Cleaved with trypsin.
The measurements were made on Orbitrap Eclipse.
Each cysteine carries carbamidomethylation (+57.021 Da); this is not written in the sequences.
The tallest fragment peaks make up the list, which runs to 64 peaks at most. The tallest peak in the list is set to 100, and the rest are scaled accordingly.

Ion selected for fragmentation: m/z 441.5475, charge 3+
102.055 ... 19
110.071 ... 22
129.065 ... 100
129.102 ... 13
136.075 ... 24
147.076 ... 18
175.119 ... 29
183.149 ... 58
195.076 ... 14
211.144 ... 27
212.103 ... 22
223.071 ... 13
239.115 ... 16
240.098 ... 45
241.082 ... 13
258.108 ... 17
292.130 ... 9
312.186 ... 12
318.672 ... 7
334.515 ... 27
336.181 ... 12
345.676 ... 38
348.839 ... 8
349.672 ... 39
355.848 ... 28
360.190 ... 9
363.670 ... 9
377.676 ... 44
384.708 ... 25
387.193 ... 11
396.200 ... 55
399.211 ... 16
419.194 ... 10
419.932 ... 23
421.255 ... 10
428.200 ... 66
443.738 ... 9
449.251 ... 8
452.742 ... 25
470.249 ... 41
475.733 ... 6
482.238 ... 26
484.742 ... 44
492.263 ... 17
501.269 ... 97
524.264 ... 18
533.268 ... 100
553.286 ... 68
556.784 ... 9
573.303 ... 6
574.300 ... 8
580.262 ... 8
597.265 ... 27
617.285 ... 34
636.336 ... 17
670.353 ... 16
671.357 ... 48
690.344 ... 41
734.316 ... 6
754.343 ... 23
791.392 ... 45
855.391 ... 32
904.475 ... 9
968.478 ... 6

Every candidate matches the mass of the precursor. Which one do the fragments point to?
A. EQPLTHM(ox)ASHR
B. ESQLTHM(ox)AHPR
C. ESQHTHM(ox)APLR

A - EQPLTHM(ox)ASHR.

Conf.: 99%
Identified fragments: 175.119 y1, 399.211 y3, 470.249 y4, 617.285 y5, 754.343 y6, 377.676 y6 2+, 855.391 y7, 428.200 y7 2+, 968.478 y8, 484.742 y8 2+, 533.268 y9 2+, 355.848 y9 3+, 258.108 b2, 553.286 y5-CH4SO, 690.344 y6-CH4SO, 345.676 y6-CH4SO 2+, 791.392 y7-CH4SO, 396.200 y7-CH4SO 2+, 419.194 y7-H2O 2+, 904.475 y8-CH4SO, 452.742 y8-CH4SO 2+, 475.733 y8-H2O 2+, 501.269 y9-CH4SO 2+, 524.264 y9-H2O 2+, 240.098 b2-H2O, 241.082 b2-NH3, 102.055 a1, 449.251 internal PLTH, 110.071 imm H